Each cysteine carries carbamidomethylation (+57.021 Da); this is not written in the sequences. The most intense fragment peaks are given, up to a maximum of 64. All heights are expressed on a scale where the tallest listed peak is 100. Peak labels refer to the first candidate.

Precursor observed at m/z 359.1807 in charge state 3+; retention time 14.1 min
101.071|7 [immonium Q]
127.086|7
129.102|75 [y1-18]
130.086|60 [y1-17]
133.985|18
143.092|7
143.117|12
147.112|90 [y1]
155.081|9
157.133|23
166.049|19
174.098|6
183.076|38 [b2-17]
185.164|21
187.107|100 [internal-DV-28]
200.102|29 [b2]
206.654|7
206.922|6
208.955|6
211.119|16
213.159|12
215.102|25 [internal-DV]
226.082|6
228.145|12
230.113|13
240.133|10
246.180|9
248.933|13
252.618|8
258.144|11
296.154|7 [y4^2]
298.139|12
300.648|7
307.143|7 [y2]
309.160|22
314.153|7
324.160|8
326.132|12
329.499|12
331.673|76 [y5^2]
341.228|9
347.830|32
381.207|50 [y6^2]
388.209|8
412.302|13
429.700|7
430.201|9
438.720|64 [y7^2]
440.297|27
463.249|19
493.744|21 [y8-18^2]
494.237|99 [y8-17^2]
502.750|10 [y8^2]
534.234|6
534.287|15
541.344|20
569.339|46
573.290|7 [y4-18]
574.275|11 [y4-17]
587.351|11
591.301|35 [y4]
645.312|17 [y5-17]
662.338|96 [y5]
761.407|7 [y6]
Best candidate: AQDVAQRCK [near certain]
Calculated mass: 1074.5240 Da; Error: -3.5 ppm; Protein match: Small ribosomal subunit protein uS11 (RPS14, P62263); Location: 78-86; Residues the ladder does not order: Q6-R7

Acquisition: The sample derives from Homo sapiens. Sample details: material: colorectal tissue, microdissected cells (FFPE); clinical group: normal mucosa. Fragmented by HCD.